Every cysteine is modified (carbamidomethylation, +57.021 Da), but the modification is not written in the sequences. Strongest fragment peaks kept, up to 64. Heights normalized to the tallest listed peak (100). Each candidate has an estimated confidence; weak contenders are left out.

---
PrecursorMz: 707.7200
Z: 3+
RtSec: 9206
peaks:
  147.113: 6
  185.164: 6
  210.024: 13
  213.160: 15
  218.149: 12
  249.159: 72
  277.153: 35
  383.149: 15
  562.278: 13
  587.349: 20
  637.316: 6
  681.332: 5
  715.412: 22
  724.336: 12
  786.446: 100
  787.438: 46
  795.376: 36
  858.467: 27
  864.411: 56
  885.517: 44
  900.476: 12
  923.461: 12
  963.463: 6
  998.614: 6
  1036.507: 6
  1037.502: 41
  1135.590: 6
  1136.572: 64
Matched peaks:
- 147.11: y(1)
- 185.16: int. LV-CO
- 213.16: int. LV
- 218.15: y(2)
- 383.15: b(3)
- 562.28: b(10) 2+
- 587.35: y(6)
- 715.41: y(7)
- 724.34: b(6)
- 786.45: y(8)
- 795.38: b(7)
- 885.52: y(9)
- 923.46: b(8)
- 998.61: y(10)
Sequence: MNHLDIAKEALVAQAQAVAK 99%
Monoisotopic mass: 2120.1412 Da | Precursor error: -1.4 ppm | Bonds covered: 11 of 19 | Organism: Pseudomonas putida | Observed mass: 2120.138 Da | Residues the ladder does not order: M1-H3, L4-I6, E9-A10, A15-V18

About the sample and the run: This sample is of Pseudomonas putida KT2440 origin. Sample conditions: strain: PaW85 (KT2440 isogenic); material: whole cells; genotype: truA deletion; medium: M9 glucose + casamino acids; time: mid-log phase. Peptides were generated by digestion with trypsin. The spectra were recorded on LTQ Orbitrap XL.